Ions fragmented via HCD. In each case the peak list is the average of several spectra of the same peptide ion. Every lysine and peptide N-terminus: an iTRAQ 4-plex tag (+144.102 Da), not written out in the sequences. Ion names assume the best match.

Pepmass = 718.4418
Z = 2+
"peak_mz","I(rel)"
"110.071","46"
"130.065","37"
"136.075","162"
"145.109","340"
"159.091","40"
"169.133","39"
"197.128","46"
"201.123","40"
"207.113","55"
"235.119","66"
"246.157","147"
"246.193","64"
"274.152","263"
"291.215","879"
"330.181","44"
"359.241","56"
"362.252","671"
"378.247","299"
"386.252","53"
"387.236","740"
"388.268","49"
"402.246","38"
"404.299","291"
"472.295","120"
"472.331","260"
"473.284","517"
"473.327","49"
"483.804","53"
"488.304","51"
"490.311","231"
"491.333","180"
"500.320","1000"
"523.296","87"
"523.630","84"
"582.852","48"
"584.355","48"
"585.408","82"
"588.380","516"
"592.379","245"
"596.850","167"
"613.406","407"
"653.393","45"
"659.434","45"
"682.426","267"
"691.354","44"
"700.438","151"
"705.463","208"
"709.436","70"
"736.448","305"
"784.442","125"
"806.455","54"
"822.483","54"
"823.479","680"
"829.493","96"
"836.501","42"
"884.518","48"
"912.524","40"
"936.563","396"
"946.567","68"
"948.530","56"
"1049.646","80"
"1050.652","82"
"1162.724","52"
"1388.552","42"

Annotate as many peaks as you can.
291.215,y(1) +K
362.252,y(2) +A
490.311,y(3) +Q
736.448,y(5) +FV
823.479,y(6) +S
936.563,y(7) +L
1049.646,y(8) +L
1162.724,y(9) +L
274.152,b(1) +E
387.236,b(2) +L
500.320,b(3) +L
613.406,b(4) +L
700.438,b(5) +S
946.567,b(7) +FV
472.295,y(3)-H2O
473.284,y(3)-NH3
806.455,y(6)-NH3
682.426,b(5)-H2O
829.493,b(6)-H2O
246.157,a(1)
359.241,a(2)
585.408,a(4)
709.436,prec-H2O^2+
201.123,internal LS
145.109,intact tag
1050.652,y(8) isotope

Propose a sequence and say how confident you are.
ELLLSFVQAK [99%]

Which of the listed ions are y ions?
y1, y2, y3, y5, y6, y7, y8 and y9.

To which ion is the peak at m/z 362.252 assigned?
m/z 362.252 = y(2); the last 2 residues (AK), charge 1+.

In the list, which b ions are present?
b1, b2, b3, b4, b5 and b7.